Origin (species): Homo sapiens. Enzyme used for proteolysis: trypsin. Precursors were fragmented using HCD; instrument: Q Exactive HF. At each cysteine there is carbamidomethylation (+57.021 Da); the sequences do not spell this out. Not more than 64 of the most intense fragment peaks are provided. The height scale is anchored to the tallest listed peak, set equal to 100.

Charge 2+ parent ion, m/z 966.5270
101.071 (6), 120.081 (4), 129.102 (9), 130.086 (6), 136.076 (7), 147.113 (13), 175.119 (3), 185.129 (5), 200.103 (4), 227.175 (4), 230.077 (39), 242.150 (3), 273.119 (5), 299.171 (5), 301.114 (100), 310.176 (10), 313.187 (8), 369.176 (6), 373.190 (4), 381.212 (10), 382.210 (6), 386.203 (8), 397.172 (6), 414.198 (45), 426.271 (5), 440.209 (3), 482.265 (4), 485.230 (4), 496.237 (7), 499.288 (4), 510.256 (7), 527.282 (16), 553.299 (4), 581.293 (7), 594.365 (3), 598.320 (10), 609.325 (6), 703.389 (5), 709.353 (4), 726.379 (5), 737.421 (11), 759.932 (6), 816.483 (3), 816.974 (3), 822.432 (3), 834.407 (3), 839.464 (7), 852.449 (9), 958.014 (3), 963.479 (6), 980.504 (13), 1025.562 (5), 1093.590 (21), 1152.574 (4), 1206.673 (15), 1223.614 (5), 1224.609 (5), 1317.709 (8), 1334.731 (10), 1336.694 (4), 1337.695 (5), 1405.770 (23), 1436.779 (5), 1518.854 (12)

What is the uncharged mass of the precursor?
Neutral mass = 2 × (m/z − 1.00728) = 1931.039 Da.

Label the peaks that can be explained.
101.07 -> Q immonium; 129.10 -> y_1-H2O; 130.09 -> y_1-NH3; 136.08 -> Y immonium; 147.11 -> y_1; 185.13 -> internal AL; 200.10 -> internal AQ; 227.18 -> internal LL; 230.08 -> b_2; 242.15 -> internal QL; 273.12 -> a_3; 299.17 -> internal NAL; 301.11 -> b_3; 310.18 -> y_2; 313.19 -> internal LAQ; 381.21 -> y_3; 386.20 -> a_4; 397.17 -> b_4-NH3; 414.20 -> b_4; 426.27 -> internal LLAQ; 496.24 -> y_4; 499.29 -> a_5; 510.26 -> b_5-NH3; 527.28 -> b_5; 581.29 -> b_6-NH3; 598.32 -> b_6; 609.33 -> y_5; 703.39 -> y_12(2+); 709.35 -> b_7-NH3; 726.38 -> b_7; 737.42 -> y_6; 759.93 -> y_13(2+); 822.43 -> b_8-NH3; 839.46 -> b_8; 852.45 -> y_7; 958.01 -> p-NH3(2+); 963.48 -> y_8-NH3; 980.50 -> y_8; 1093.59 -> y_9; 1206.67 -> y_10; 1317.71 -> y_11-NH3; 1334.73 -> y_11; 1405.77 -> y_12; 1518.85 -> y_13

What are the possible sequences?
DNALLAQLIQDKLDAYK, probability 0.99

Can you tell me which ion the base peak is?
m/z 301.114 corresponds to b_3, i.e. the first 3 residues (DNA), charge 1+.